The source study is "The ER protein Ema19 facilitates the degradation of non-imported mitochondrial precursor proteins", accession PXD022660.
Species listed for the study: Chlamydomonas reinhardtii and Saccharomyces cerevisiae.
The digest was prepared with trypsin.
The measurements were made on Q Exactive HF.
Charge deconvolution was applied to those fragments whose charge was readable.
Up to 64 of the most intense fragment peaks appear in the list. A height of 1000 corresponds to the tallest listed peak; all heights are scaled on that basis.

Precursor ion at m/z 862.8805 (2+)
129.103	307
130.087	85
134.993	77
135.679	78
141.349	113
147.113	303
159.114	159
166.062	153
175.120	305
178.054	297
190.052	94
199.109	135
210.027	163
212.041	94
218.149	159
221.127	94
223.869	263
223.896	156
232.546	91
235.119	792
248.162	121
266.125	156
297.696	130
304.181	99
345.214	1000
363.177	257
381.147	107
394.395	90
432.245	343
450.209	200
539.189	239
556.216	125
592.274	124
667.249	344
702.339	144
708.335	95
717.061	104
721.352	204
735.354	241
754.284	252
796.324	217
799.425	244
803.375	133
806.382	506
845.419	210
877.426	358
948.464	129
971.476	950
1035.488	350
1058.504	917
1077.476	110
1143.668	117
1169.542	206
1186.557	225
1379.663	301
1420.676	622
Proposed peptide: [Acetyl]-M[Oxidation]DPHQSPADNAASPTK, confident
Chemical formula: C70H109N21O28S
Monoisotopic mass: 1723.7472 Da
Error: -0.4 ppm
Share of listed intensity explained: 56%
Bonds covered: 10 of 15
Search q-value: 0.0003
Protein: Transcriptional activator protein DAL81 (DAL81, P21657)
Position in protein: 1-16
Measured neutral mass: 1723.746 Da
Residues whose order the peaks leave open: P3-H4, P7-A8, D9-A12
Fragment ions: 147.113 (y(1)), 248.162 (y(2)), 345.214 (y(3)), 432.245 (y(4)), 803.375 (y(8)), 971.476 (y(10)), 1058.504 (y(11)), 1186.557 (y(12)), 1420.676 (y(14)), 190.052 (b(1)), 539.189 (b(4)), 667.249 (b(5)), 754.284 (b(6)), 129.103 (y(1)-H2O), 130.087 (y(1)-NH3), 1169.542 (y(12)-NH3), 702.339 (y(14)-NH3++), 199.109 (PT internal), 235.119 (PH internal), 266.125 (HQ internal), 363.177 (PHQ internal), 450.209 (PHQS internal)